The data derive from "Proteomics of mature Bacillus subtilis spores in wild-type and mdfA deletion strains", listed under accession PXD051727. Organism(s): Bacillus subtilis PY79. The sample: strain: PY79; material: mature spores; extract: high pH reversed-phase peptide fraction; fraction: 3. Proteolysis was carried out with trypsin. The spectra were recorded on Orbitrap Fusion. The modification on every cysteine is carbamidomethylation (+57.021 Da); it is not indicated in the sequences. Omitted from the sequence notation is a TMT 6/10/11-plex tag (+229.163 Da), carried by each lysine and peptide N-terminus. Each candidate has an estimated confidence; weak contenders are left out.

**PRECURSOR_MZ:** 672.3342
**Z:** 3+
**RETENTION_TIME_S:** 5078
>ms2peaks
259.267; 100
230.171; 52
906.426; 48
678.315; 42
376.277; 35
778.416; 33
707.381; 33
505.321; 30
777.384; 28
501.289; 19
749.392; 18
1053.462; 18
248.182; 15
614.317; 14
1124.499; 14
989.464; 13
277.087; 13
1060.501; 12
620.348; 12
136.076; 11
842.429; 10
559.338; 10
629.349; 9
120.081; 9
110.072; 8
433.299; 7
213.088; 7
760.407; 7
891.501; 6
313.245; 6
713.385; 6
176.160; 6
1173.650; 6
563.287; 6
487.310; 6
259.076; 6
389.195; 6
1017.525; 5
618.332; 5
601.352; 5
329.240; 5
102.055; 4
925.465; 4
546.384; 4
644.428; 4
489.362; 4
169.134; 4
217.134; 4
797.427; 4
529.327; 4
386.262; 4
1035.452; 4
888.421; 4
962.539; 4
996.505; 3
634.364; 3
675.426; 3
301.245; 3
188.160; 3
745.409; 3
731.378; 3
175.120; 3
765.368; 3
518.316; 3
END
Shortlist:
- WM[Oxidation]DVEM[Oxidation]ALASDEK (0.99)
Modified residues: oxidation on M2 and oxidation on M6
Monoisotopic mass: 2013.9793 Da
Precursor error: +0.7 ppm
Matched intensity: 61%
Cleavages seen: 11 of 12
Protein match: Sporulation protein YpeB (ypeB, P38490)
Location: 160-172
Organism: Bacillus subtilis
Neutral mass: 2013.981 Da
Stretches of unproven order: W1-M2
Interpreted peaks:
| m/z | ion |
|---|---|
| 230.17 | tag ion |
| 906.43 | b5 |
| 678.32 | b3 |
| 376.28 | y1 |
| 778.42 | y5 |
| 707.38 | y4 |
| 505.32 | y2 |
| 777.38 | b4 |
| 749.39 | a4 |
| 1053.46 | b6 |
| 614.32 | b3-CH4SO |
| 1124.50 | b7 |
| 989.46 | b6-CH4SO |
| 277.09 | internal EM[Oxidation] |
| 1060.50 | b7-CH4SO |
| 620.35 | y3 |
| 842.43 | b5-CH4SO |
| 760.41 | y5-H2O |
| 891.50 | y6 |
| 713.39 | b4-CH4SO |
| 563.29 | b2 |
| 487.31 | y2-H2O |
| 259.08 | internal EM[Oxidation]-H2O |
| 102.06 | Imm-E |
| 1035.45 | b6-H2O |
| 888.42 | b5-H2O |
| 962.54 | y7 |